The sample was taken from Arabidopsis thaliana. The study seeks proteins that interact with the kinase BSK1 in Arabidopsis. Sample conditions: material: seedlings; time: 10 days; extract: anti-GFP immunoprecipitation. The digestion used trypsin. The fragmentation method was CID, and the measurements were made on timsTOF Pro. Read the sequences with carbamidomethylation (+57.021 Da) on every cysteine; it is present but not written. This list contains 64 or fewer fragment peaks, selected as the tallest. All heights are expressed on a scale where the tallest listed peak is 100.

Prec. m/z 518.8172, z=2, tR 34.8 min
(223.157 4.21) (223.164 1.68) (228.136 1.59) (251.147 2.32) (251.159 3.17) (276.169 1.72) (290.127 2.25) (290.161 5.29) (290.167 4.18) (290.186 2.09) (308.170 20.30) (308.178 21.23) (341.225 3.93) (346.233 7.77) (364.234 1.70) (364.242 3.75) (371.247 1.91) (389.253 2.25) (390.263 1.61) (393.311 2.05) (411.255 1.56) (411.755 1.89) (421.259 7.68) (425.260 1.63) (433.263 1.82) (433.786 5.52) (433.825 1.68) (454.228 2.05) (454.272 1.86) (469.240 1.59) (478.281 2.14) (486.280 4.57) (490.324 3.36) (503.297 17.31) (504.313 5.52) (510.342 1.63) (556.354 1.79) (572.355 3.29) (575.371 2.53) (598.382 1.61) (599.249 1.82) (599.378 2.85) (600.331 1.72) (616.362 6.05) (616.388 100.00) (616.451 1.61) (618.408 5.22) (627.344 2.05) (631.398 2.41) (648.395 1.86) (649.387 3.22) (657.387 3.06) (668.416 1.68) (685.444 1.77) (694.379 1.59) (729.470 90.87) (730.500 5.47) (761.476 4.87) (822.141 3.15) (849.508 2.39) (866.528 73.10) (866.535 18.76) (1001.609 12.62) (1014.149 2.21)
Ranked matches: {"GIHIINLTR": "99%"}
Molecular formula: C46H81N15O12 | Share of listed intensity explained: 66% | Bonds covered: 6 of 8 | From protein: Small ribosomal subunit protein uS2c (rps2, P56797) | Position in protein: 41-49 | Neutral mass: 1035.620 Da | Stretches of unproven order: G1-I2, T8-R9
Assigned peaks:
ion	m/z
internal-IN	228.136
y2	276.169
b3-H2O	290.161
b3	308.170
y3-H2O	371.247
y3	389.253
b4	421.259
y7-NH3^2+	425.260
internal-HIIN	478.281
y4-NH3	486.280
y4	503.297
y5-H2O	598.382
y5	616.388
b6	648.395
y6	729.470
b7	761.476
y7-NH3	849.508
y7	866.528